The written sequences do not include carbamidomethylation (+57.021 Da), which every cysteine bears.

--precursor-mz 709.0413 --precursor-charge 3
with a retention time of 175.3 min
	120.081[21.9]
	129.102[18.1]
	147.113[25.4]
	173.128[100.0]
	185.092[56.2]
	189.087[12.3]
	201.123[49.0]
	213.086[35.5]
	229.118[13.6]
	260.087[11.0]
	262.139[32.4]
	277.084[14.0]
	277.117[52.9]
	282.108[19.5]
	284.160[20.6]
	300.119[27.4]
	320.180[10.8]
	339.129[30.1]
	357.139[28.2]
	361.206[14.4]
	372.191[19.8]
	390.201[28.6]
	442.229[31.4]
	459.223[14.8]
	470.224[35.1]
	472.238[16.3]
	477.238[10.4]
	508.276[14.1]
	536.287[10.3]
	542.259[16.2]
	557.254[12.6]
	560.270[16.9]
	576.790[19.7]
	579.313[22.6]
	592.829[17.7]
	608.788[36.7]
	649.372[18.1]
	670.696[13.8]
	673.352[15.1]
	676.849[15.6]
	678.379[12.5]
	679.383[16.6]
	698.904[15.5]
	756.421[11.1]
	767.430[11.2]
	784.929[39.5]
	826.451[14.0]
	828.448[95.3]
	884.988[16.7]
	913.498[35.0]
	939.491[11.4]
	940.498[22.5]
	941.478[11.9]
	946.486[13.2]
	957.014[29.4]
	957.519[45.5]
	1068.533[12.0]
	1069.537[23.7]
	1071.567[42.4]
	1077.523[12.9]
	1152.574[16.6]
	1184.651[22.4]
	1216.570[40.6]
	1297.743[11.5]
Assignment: DPSGLSGDVLINGAPRPANFK - 99%
Modified residues: none | Molecular formula: C93H149N27O30 | Theoretical neutral mass: 2124.0964 Da | Precursor error: +2.7 ppm | Intensity explained: 61% | Taxon: Homo sapiens | Residues the ladder does not order: G13-F20
Peak labels: int LS-CO 173.128, y16²⁺ 828.448, a2 185.092, int LS 201.123, y9 957.519, y10 1071.567, y15²⁺ 784.929, b2 213.086, b5 470.224, y18²⁺ 913.498, a5 442.229, b4-H2O 339.129, y19²⁺ 957.014, b4 357.139, b3 300.119, y1 147.113, y9-NH3 940.498, y11 1184.651, Imm-F 120.081, b3-H2O 282.108, y1-H2O 129.102, y12²⁺ 649.372, y11²⁺ 592.829, y17²⁺ 884.988, y13²⁺ 698.904, y20³⁺ 670.696, b6 557.254, y12 1297.743, y14²⁺ 756.421, int SGD 260.087, y10²⁺ 536.287

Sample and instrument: Species of origin: Homo sapiens. Sample conditions: material: cell line; strain: 59M. The proteins were cleaved with trypsin. Tandem mass spectra were obtained by HCD.